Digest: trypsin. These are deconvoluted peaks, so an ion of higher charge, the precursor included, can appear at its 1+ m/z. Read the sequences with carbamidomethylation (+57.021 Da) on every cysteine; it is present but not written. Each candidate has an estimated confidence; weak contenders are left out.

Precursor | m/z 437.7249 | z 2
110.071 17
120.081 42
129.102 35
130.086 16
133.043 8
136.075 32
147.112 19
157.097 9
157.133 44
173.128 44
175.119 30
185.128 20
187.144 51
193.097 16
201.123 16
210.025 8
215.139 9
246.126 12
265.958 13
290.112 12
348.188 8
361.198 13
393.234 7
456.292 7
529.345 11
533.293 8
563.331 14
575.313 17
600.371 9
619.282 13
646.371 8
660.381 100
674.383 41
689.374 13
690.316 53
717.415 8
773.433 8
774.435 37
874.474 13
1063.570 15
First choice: ALAEEWR
Conf.: 90%
Modifications: none; Elemental formula: C39H59N11O12; Calculated mass: 873.4345 Da; Precursor error: +0.9 ppm; Intensity explained: 20%; Cleavages seen: 4 of 6; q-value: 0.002; Measured neutral mass: 873.435 Da; Stretches of unproven order: A1-L2
Assigned peaks:
157.13: a(2)
175.12: y(1)
185.13: b(2)
361.20: y(2)
619.28: y(4)
690.32: y(5)